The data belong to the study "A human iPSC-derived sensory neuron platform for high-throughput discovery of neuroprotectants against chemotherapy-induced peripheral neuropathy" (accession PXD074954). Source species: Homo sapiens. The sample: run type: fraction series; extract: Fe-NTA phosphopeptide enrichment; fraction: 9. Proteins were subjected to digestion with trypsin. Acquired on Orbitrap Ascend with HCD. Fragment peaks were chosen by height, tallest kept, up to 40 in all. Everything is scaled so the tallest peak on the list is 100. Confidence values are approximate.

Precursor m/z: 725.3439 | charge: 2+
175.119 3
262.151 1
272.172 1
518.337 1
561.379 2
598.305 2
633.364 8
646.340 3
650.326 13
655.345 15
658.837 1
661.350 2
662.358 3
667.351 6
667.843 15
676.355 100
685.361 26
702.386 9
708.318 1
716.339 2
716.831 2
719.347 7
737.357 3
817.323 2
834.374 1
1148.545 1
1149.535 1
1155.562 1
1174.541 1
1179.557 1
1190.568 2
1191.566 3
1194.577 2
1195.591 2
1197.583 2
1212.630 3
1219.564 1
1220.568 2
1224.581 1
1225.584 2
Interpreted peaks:
m/z 175.119: y(1)+ +R
m/z 262.151: y(2)+ +S
m/z 650.326: y(5)+ +PYQ
m/z 817.323: y(6)+ +S[Phospho]
m/z 518.337: b(2)+ +[TMTpro]-GR
m/z 633.364: b(3)+ +D
m/z 719.347: y(6)-H3PO4+
m/z 834.374: y(7)-H3PO4+
m/z 702.386: b(4)-H3PO4+
m/z 676.355: p-H3PO4++
m/z 716.339: p-H2O++
m/z 716.831: p-NH3++
Matches: {"[TMTpro]-GRDS[Phospho]PYQSR": 0.99}
Modifications: a TMTpro tag on the N-terminus and phosphorylation on S4
Mass error: -0.1 ppm
Bonds covered: 5 of 8
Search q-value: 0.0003
Protein match: Serine/arginine-rich splicing factor 9 (SRSF9, Q13242)
Protein positions: 201-209
Observed mass: 1448.673 Da